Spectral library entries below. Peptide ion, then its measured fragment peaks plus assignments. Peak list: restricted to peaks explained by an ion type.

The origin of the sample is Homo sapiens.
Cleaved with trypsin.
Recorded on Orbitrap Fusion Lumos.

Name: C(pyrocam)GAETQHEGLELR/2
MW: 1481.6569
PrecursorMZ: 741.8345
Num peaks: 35
158.0922 52 y1-NH3
175.1185 447 y1
201.0865 98 internal AE
230.1136 58 internal TQ
272.0694 240 b3
288.2029 540 y2
401.1129 234 b4
417.2460 166 y3
427.2303 264 y7++
482.2519 87 y8-H2O++
482.7446 78 y8-NH3++
484.1499 210 b5-H2O
502.1608 233 b5
530.3276 51 y4
541.7837 205 y9++
587.3516 681 y5
606.3035 98 y10++
612.2019 52 b6-H2O
670.3333 83 y12++
716.3931 634 y6
732.8319 354 precursor-H2O++
733.3289 405 precursor-NH3++
739.2807 112 a7
767.2787 184 b7
853.4521 999 y7
868.3280 50 a8
896.3201 221 b8
953.3395 101 b9
964.4811 124 y8-NH3
981.5096 305 y8
1038.4375 80 a10
1066.4294 88 b10
1082.5546 218 y9
1195.4678 264 b11
1308.5563 98 b12
Confidence: 0.90

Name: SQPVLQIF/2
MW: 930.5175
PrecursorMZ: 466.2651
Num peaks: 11
101.0707 193 immonium Q
120.0804 560 immonium F
166.0857 999 y1
216.0974 497 b2
279.1720 117 y2
310.2110 296 internal PVL
394.2097 126 b4-H2O
412.2178 197 b4
438.2707 621 internal QPVL
525.3060 261 b5
653.3585 126 b6
Confidence: 0.98